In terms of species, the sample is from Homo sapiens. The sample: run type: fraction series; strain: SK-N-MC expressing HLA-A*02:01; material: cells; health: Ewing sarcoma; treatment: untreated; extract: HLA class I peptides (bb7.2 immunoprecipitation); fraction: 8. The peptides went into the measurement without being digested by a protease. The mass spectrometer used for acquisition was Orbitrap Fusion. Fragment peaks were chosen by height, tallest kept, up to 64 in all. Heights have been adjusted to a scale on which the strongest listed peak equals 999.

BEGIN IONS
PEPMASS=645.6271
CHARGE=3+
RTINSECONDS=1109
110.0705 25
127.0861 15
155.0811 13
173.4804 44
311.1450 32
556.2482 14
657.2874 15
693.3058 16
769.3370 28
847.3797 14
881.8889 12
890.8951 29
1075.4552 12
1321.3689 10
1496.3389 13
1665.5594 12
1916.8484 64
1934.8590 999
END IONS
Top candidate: GPSGVSHTHSGHTHGQAGSH (good)
PTMs: none | Mass error: +3.5 ppm | Matched intensity: 87% | Backbone bonds with an ion: 7 of 19 | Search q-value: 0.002 | Protein's organism: Homo sapiens | Observed mass: 1933.859 Da
Interpreted peaks: 556.2482 (y6), 693.3058 (y7), 1075.4552 (y11), 657.2874 (y13(2+)), 769.3370 (y15(2+)), 847.3797 (y17(2+)), 890.8951 (y18(2+)), 155.0811 (b2), 881.8889 (b19-17(2+)), 127.0861 (a2), 1934.8590 (p), 110.0705 (imm(H))